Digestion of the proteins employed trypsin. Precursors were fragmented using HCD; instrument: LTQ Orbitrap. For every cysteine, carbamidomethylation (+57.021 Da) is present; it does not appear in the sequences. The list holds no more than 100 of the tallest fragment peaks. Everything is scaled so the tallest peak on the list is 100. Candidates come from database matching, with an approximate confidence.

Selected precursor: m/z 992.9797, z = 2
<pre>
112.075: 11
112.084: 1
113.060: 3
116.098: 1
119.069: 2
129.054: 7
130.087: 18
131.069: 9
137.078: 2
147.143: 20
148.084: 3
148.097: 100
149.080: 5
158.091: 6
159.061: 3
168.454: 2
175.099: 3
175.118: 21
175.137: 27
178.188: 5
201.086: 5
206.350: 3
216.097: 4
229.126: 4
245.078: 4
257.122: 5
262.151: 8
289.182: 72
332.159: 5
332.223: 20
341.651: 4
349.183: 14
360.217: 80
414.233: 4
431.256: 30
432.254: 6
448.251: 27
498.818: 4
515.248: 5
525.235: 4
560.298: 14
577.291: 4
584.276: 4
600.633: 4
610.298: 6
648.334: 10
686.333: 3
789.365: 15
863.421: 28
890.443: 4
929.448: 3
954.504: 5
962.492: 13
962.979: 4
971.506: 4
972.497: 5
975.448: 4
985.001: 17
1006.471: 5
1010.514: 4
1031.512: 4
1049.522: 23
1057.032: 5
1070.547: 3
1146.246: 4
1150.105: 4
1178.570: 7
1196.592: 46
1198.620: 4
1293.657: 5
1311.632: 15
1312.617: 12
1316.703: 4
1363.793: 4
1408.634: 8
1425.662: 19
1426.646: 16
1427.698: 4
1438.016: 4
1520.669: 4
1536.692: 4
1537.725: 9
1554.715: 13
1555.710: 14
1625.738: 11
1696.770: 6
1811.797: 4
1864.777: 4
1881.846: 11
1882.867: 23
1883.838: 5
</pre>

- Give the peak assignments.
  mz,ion
175.118,y1 +R
262.151,y2 +S
349.183,y3 +S
448.251,y4 +V
577.291,y5 +E
648.334,y6 +A
863.421,y8 +SQ
962.492,y9 +V
1049.522,y10 +S
1196.592,y11 +F
1311.632,y12 +D
1425.662,y13 +N
1554.715,y14 +E
1625.738,y15 +A
1696.770,y16 +A
1881.846,y18 +AN
175.137,b2 +(+32.06)-AA
289.182,b3 +N
360.217,b4 +A
431.256,b5 +A
560.298,b6 +E
789.365,b8 +ND
1537.725,b15
158.091,y1-NH3
332.159,y3-NH3
1031.512,y10-H2O
1178.570,y11-H2O
1408.634,y13-NH3
1536.692,y14-H2O
414.233,b5-NH3
1520.669,b15-NH3
147.143,a2
332.223,a4
201.086,int AE
216.097,int SQ
257.122,int ANA
1555.710,y14 isotope

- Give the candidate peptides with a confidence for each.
  (+32.06)-AANAAENDFSVSQAEVSSR (0.90)